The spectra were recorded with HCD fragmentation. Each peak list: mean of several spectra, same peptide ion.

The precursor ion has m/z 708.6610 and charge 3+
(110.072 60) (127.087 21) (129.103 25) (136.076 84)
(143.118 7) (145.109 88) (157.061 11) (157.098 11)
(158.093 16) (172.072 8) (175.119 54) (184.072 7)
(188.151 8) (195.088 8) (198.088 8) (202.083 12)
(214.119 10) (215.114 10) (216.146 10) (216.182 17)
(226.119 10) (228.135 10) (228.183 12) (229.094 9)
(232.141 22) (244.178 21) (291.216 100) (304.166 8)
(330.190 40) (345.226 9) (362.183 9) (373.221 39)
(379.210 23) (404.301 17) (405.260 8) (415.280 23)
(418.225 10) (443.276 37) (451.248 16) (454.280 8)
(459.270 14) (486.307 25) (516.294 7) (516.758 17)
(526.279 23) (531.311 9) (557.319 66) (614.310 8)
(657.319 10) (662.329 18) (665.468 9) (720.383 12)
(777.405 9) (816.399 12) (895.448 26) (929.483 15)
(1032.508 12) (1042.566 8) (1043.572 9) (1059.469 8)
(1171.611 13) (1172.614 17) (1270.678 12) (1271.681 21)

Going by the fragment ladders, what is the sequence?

The precursor ion (m/z 708.6610, charge 3+) has a neutral mass of 2122.961 Da.

For the y series, read from the C-terminus and start from water plus a proton (19.018):
y1 175.119: +156.101 = R
y2 232.141: +57.022 = G
y3 379.210: +147.069 = F
y4 526.279: +147.069 = F
y5 657.319: +131.040 = M
y 1059.469: +402.150 = residues left unassigned
Final y -> MH+: 1064.50 = residues left unassigned

The b ions, taken from the N-terminus, build up from a proton (1.007):
b1 216.146: +215.139 = A with the terminal +144.10
b2 330.190: +114.044 = N
b3 443.276: +113.086 = L/I
b4 557.319: +114.043 = N
b5 720.383: +163.064 = Y
b6 777.405: +57.022 = G

b 777.405 plus y 1059.469 differs from the neutral mass plus two protons by 288.10 = residues left unassigned

These steps get as far as (itraq4)-ANLNYG[288.10][402.150]MFFGR, leaving the gaps open. Each L may be isoleucine.

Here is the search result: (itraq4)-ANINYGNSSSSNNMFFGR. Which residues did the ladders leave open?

288.10 Da is NSS, whose residues add up to 288.107.
402.150 Da is SSNN, whose residues add up to 402.150.
The whole peptide comes to 2122.961 Da, against 2122.961 measured.

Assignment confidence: 99%
Peak annotations:
Y immonium	136.076
tag ion	145.109
y1-NH3+	158.093
y1+	175.119
a1+	188.151
y2-NH3+	215.114
b1+	216.146
y2+	232.141
b2+	330.190
y3-NH3+	362.183
y3+	379.210
a3+	415.280
b3+	443.276
y4+	526.279
b4+	557.319
y5+	657.319
b5+	720.383
b6+	777.405
y9+	1059.469